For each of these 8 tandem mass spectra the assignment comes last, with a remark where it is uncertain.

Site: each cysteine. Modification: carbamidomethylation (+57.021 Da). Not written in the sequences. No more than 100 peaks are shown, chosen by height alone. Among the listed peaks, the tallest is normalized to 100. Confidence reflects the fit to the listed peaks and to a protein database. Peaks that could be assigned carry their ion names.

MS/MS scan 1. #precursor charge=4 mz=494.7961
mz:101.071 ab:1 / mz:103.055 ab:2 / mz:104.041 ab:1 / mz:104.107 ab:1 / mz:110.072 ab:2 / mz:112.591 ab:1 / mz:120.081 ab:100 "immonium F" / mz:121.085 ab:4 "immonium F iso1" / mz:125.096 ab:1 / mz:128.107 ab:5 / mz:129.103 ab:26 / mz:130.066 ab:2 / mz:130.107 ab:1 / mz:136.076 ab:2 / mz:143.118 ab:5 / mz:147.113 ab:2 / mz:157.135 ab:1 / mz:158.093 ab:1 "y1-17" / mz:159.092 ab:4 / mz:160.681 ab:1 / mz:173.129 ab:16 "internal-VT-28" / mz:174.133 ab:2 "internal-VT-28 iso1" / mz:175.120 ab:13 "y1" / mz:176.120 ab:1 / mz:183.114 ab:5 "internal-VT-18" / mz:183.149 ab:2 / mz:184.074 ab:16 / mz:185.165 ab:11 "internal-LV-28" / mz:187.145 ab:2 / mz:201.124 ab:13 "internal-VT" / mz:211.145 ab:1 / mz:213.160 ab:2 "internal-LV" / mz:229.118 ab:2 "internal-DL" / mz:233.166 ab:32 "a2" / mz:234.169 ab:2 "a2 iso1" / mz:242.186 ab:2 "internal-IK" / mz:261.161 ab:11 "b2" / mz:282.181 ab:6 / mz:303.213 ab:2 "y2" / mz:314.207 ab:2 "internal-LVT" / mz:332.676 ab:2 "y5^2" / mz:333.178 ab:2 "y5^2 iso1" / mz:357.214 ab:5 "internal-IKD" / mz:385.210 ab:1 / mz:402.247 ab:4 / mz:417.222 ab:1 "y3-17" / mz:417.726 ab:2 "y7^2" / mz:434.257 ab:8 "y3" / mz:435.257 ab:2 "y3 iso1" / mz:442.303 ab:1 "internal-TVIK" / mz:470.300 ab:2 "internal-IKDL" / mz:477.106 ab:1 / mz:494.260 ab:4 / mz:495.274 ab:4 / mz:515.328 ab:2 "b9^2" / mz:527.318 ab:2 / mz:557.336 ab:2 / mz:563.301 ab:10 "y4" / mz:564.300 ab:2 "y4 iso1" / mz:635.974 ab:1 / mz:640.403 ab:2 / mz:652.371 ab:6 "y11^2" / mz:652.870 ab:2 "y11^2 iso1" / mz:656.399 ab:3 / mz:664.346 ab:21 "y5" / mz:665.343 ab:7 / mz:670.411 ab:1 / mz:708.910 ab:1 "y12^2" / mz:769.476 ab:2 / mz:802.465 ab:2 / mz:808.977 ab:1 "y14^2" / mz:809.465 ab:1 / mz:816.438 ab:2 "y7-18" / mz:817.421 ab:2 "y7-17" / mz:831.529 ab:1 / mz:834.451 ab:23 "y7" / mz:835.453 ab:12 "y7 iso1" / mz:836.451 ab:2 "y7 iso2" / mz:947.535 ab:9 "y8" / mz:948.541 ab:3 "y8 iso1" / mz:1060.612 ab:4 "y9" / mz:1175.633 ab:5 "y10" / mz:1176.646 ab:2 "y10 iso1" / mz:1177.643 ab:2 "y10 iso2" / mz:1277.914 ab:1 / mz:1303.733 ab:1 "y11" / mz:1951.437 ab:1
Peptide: FLVTVIKDLLGLTEMKR 0.99
Backbone bonds with an ion: 13 of 16; From protein: Exportin-1 (NCU01820, Q7RWC2)

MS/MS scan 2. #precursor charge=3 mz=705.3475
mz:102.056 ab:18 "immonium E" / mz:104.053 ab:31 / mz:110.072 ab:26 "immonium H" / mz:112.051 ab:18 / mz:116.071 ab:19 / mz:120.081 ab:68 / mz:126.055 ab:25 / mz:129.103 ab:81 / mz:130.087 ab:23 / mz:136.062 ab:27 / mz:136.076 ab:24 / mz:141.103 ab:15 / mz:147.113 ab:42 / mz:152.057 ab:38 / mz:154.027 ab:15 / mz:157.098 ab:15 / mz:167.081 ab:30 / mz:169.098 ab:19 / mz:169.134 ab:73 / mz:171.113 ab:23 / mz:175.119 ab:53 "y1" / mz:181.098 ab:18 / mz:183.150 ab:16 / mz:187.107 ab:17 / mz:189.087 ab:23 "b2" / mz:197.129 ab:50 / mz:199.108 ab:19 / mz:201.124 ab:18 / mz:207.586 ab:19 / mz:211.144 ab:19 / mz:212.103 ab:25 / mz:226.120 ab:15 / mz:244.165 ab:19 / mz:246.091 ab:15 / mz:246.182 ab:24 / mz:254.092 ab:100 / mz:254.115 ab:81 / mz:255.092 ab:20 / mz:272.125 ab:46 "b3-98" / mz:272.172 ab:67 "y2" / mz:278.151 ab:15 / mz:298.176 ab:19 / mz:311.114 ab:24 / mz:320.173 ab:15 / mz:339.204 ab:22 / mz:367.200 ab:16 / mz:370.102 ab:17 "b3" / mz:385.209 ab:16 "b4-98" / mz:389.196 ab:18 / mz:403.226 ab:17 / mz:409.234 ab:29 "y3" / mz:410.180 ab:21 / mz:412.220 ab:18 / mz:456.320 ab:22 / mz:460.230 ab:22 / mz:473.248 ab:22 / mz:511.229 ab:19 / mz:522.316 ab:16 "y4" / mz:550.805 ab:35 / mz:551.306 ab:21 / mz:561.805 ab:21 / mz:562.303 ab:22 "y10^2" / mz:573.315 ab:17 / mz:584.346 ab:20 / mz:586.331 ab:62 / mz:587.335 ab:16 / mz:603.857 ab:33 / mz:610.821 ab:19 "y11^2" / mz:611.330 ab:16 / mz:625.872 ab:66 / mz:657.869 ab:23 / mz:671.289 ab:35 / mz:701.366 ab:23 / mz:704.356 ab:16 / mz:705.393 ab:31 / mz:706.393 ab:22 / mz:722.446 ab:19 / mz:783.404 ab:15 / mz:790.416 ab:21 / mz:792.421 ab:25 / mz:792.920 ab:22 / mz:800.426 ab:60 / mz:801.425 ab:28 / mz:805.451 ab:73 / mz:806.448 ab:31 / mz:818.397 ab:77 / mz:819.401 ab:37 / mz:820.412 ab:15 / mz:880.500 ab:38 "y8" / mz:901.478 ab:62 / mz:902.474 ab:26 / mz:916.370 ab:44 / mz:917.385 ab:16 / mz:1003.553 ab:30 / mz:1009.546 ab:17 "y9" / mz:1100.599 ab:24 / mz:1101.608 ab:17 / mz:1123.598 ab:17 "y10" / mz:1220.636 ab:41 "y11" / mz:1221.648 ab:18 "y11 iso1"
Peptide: STT(ph)LPVTNPNEGTSLLHPR 0.75; else ST(ph)TLPVTNPNEGTSLLHPR 0.10; else S(ph)TTLPVTNPNEGTSLLHPR 0.05; else STTLPVT(ph)NPNEGTSLLHPR 0.05
From protein: Proteasome activator subunit 3/P28 gamma (NCU07447, Q7SF08)

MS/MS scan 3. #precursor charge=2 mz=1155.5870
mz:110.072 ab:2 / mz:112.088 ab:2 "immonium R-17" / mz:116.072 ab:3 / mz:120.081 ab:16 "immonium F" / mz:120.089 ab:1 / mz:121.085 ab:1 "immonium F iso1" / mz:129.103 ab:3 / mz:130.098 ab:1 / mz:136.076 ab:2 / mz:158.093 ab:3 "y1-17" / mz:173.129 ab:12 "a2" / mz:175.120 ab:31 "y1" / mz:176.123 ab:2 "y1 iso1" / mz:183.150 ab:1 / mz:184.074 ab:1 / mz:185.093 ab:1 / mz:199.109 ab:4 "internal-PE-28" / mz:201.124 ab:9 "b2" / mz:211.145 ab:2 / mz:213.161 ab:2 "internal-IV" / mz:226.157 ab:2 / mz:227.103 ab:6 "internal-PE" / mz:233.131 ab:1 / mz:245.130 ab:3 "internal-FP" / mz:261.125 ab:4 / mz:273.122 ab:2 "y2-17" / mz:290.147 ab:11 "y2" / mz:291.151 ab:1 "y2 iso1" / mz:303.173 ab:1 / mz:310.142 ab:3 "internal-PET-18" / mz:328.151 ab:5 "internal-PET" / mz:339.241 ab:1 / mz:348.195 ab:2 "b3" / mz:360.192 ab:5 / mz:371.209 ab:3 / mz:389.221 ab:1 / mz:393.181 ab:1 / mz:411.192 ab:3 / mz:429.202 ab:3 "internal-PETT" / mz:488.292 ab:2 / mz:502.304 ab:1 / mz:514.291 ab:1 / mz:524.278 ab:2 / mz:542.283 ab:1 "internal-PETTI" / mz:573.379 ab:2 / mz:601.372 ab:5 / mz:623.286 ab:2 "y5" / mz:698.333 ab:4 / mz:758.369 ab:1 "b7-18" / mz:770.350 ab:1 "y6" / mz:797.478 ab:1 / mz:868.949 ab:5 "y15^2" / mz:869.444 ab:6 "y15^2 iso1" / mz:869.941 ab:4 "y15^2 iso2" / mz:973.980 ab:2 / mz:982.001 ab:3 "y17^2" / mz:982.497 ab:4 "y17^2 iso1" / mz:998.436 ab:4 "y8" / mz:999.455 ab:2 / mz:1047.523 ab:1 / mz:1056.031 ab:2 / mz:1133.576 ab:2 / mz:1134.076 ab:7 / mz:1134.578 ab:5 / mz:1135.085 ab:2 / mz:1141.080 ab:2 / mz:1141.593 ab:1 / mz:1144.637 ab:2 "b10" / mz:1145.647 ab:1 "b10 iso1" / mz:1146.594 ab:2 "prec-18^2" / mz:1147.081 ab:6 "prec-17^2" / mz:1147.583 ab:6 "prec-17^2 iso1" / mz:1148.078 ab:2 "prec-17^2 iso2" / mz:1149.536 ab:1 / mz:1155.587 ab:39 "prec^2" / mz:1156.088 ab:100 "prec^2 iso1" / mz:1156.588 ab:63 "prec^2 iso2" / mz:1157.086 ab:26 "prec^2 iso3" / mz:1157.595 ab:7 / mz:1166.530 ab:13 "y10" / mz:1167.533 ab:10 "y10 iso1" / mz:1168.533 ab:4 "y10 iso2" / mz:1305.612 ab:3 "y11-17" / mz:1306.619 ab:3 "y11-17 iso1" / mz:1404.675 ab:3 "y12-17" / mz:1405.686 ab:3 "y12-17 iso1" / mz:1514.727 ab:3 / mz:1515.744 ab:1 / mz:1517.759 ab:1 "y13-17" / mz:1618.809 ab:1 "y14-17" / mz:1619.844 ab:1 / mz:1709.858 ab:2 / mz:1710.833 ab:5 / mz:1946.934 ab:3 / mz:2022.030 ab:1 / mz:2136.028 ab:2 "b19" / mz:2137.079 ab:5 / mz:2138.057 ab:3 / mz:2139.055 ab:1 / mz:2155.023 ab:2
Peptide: SIFPETTIVRPAPMFGFEDR 0.99
Backbone bonds with an ion: 9 of 19; From protein: NADH-ubiquinone oxidoreductase 40 kDa subunit, mitochondrial (nuo40, P25284)

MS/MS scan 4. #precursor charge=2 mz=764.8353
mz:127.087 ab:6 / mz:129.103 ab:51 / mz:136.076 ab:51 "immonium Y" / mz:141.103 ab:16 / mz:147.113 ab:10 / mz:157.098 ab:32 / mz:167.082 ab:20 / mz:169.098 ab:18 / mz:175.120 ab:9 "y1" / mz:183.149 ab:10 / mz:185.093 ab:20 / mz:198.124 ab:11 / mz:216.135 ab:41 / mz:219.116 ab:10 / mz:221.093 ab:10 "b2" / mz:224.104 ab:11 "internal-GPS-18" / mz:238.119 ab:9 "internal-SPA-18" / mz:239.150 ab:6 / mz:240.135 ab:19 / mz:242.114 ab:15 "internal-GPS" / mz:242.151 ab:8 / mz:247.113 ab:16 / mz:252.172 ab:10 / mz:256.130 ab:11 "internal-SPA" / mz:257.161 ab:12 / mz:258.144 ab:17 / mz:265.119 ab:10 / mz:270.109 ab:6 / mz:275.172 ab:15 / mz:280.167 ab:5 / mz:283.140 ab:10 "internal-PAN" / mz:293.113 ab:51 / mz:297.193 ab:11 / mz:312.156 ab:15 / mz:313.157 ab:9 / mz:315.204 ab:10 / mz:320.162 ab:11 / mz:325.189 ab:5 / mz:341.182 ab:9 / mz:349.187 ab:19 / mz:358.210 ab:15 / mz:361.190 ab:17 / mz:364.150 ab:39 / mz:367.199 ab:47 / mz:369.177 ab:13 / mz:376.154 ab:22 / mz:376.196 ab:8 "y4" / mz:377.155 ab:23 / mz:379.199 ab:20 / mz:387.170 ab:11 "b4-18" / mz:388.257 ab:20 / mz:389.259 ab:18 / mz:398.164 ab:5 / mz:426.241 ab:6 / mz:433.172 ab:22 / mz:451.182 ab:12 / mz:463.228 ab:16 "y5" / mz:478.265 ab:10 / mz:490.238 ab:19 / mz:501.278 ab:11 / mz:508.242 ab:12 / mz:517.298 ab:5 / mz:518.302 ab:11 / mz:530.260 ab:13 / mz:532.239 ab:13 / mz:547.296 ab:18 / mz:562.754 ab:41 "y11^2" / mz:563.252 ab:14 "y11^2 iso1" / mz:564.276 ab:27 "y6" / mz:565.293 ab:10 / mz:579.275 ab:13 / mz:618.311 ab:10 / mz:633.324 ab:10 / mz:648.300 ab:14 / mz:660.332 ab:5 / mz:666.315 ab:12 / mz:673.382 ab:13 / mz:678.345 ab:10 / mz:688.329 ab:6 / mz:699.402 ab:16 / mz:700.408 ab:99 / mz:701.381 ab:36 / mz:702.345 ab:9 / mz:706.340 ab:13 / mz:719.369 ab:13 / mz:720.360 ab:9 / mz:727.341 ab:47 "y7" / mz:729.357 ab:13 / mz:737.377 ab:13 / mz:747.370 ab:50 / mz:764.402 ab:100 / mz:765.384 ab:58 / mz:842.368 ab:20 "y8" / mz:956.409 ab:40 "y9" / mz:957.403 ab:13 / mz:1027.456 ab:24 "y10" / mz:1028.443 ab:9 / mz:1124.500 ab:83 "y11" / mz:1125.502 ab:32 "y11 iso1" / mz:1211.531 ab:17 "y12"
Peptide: YGPSPANDYTSGSGR 0.99
Backbone bonds with an ion: 11 of 14; From protein: MARVEL domain-containing protein (NCU03735, Q1K7X4)

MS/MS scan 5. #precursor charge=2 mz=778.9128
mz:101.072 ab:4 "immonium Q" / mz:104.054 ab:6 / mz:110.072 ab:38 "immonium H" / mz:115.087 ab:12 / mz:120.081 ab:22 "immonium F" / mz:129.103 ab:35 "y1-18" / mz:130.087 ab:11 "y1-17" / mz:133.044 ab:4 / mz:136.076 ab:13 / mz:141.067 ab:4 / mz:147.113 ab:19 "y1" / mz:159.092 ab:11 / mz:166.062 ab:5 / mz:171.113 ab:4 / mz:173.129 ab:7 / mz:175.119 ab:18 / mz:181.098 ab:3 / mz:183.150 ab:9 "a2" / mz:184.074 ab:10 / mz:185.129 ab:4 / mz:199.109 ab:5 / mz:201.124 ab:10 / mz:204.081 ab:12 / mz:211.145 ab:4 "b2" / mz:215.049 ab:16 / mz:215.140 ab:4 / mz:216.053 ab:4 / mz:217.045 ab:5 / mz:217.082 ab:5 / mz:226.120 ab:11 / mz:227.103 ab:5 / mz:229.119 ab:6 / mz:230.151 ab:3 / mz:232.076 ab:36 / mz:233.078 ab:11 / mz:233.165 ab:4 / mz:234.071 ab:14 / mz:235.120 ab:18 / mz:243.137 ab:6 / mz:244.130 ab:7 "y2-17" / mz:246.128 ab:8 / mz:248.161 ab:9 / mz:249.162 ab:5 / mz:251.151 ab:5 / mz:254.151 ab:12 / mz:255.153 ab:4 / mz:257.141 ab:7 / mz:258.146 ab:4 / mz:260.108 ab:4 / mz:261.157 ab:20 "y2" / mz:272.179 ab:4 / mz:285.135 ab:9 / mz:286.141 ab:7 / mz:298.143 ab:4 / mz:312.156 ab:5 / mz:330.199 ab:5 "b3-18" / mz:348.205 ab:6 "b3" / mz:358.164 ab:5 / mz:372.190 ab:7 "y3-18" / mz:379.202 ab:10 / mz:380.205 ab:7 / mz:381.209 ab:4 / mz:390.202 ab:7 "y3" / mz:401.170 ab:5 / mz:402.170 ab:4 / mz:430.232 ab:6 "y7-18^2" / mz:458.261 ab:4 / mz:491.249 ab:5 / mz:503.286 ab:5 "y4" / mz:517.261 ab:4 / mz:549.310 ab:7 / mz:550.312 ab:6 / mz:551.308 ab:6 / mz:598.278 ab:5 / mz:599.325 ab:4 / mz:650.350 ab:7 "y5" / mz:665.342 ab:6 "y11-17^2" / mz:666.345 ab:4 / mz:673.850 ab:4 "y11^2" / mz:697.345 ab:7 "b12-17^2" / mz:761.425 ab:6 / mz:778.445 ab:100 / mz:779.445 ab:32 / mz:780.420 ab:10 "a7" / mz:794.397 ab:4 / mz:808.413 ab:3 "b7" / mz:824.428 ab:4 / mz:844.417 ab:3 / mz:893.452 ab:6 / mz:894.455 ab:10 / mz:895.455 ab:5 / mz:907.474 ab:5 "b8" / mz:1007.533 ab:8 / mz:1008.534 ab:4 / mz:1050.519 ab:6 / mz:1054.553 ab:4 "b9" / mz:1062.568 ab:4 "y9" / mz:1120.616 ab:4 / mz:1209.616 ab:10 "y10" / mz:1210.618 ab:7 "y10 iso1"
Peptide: IPHFNAQVFLENK 0.99
Backbone bonds with an ion: 9 of 12; From protein: H/ACA ribonucleoprotein complex subunit (NCU16757, V5ILY8)

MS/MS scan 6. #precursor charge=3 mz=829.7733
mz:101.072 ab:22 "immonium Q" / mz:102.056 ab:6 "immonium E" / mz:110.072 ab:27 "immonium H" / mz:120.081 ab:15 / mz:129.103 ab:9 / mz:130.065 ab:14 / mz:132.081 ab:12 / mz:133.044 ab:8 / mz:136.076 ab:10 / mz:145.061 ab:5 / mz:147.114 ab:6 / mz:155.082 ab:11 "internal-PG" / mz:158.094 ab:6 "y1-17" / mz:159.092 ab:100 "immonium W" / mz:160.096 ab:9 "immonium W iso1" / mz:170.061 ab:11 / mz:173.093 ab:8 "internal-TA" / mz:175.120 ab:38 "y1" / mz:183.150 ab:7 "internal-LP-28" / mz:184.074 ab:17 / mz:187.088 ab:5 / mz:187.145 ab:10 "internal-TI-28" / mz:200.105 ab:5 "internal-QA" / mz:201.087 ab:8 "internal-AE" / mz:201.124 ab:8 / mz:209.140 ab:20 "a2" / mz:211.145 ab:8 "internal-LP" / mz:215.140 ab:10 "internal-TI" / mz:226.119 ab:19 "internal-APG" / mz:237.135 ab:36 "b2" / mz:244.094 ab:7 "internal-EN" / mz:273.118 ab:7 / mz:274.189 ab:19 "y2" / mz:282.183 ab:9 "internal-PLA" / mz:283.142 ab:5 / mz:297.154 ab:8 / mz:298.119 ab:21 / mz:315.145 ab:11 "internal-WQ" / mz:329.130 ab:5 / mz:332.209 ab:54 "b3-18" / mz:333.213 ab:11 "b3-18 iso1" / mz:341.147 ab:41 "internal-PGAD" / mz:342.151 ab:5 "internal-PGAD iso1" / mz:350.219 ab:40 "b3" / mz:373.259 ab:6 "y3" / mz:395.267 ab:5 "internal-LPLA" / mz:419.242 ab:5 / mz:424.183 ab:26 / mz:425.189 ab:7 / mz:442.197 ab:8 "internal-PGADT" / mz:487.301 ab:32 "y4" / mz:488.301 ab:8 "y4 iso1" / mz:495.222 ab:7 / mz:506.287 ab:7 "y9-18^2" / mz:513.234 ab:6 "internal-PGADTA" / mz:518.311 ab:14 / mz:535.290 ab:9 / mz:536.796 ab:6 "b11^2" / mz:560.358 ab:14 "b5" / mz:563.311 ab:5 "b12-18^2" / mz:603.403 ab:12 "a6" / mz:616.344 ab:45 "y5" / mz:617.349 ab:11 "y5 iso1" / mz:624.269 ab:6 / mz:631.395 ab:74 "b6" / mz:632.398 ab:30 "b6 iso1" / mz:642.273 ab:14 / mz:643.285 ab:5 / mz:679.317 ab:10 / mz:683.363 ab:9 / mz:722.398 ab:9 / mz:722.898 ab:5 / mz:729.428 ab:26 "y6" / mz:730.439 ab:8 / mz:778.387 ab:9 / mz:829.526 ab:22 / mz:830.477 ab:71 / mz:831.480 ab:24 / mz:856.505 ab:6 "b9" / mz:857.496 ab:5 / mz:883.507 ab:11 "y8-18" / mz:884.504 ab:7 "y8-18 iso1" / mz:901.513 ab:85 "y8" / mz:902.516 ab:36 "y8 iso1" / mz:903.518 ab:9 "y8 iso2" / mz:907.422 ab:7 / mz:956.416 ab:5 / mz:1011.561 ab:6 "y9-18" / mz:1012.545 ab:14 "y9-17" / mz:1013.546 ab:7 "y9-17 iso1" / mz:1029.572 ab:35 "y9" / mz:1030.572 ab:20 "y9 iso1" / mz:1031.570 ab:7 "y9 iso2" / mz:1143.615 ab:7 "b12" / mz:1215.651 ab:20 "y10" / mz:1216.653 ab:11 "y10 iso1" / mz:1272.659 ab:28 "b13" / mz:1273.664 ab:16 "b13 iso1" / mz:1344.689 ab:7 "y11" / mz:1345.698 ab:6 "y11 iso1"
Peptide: HVLPLAPGADTAEWQATIENVVR 0.99
Backbone bonds with an ion: 16 of 22; From protein: Pro-apoptotic serine protease nma111 (nma111, Q7S9D2)

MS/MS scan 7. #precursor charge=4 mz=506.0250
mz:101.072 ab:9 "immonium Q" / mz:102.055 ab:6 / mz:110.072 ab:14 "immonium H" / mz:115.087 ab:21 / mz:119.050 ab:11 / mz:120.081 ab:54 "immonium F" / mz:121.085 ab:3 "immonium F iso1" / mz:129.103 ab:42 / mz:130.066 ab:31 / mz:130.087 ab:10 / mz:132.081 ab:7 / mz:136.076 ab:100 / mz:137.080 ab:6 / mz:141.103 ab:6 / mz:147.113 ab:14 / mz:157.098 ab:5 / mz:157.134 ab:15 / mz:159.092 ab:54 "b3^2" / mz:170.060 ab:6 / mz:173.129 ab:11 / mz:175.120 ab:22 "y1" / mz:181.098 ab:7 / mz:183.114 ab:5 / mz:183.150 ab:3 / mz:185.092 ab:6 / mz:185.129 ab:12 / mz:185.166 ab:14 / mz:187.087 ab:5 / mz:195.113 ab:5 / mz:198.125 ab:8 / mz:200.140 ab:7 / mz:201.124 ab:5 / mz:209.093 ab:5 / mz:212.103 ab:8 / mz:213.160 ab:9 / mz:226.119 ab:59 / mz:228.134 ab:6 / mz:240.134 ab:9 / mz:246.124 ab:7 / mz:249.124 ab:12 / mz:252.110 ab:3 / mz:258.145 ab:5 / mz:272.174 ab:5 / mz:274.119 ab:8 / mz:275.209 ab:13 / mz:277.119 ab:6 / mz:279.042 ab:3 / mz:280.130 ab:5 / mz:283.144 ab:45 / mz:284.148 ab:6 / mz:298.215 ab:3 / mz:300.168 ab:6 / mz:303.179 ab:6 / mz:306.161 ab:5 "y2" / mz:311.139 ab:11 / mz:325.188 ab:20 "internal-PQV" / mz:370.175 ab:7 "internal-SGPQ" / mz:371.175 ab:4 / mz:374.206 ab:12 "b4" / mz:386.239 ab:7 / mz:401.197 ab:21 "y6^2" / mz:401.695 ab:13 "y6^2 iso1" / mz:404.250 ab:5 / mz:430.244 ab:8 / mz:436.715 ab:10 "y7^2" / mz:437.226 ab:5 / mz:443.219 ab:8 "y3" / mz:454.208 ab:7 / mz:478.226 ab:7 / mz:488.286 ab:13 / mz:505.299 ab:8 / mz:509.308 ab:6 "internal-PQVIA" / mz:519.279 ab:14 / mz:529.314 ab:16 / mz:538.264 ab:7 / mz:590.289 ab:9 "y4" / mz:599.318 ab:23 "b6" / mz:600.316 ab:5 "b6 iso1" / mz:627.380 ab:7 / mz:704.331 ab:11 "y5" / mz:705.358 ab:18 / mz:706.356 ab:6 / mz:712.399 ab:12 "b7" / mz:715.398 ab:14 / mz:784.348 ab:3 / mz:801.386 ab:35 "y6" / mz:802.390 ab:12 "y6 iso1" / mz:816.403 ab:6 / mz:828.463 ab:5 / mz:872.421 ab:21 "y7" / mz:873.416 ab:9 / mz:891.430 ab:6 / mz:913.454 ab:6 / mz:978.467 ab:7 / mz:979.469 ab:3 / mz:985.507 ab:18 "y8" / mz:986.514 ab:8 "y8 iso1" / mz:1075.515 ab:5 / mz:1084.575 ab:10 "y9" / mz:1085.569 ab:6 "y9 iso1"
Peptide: KTSGPQLPQVIAPNFHMR 0.99
Backbone bonds with an ion: 13 of 17; From protein: Uncharacterized protein (NCU02236, Q7S443)

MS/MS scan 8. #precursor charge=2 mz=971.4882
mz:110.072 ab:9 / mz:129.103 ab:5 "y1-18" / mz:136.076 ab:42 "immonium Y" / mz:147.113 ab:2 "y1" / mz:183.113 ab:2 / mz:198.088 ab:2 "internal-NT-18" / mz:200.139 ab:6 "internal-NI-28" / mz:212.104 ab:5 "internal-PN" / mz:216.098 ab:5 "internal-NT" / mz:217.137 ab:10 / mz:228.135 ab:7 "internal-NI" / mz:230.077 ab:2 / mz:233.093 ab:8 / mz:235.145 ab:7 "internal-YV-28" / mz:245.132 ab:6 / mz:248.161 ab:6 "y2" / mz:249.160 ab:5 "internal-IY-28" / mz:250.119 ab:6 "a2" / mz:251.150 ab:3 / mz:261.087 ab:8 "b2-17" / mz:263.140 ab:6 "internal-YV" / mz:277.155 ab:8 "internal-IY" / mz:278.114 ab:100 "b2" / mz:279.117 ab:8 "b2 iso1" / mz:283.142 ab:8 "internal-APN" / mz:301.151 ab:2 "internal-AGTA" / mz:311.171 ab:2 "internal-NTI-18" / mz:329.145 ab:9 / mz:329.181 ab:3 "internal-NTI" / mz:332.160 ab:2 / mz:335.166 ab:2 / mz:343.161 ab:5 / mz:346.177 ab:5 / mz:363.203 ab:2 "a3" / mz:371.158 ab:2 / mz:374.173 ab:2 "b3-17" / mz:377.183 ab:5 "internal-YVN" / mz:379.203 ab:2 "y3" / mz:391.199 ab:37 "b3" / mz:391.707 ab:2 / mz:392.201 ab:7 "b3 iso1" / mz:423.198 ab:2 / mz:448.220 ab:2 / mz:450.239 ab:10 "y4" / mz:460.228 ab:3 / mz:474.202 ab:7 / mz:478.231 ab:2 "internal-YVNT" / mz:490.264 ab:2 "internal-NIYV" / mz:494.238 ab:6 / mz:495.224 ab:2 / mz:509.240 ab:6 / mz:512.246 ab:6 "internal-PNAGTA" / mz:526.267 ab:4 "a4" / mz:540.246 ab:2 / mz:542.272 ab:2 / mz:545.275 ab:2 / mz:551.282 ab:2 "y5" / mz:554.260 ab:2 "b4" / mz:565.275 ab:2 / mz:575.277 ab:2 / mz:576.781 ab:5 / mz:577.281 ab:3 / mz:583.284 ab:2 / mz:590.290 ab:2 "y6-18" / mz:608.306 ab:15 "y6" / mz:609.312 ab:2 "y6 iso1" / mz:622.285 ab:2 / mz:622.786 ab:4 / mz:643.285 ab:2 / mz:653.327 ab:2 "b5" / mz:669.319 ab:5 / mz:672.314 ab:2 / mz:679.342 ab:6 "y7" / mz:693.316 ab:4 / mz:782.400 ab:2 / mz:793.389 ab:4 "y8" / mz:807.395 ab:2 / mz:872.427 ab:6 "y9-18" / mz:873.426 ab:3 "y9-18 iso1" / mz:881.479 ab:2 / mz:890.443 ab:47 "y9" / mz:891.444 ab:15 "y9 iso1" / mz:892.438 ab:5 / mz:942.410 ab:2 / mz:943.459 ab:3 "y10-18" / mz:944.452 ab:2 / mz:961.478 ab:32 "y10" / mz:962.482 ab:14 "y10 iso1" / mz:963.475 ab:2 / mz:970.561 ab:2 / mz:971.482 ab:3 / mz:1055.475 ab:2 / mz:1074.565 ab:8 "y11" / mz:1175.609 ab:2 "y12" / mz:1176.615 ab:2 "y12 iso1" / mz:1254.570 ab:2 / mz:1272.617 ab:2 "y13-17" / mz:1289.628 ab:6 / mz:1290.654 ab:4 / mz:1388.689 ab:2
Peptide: YNIYVNTIAPNAGTAMTK 0.99
Backbone bonds with an ion: 16 of 17; From protein: Peroxisomal hydratase-dehydrogenase-epimerase (fox-2, Q01373)

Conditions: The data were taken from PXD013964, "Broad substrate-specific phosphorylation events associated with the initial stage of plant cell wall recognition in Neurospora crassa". Sample species: Neurospora crassa. The proteins underwent trypsin digestion. These spectra were measured on Q Exactive.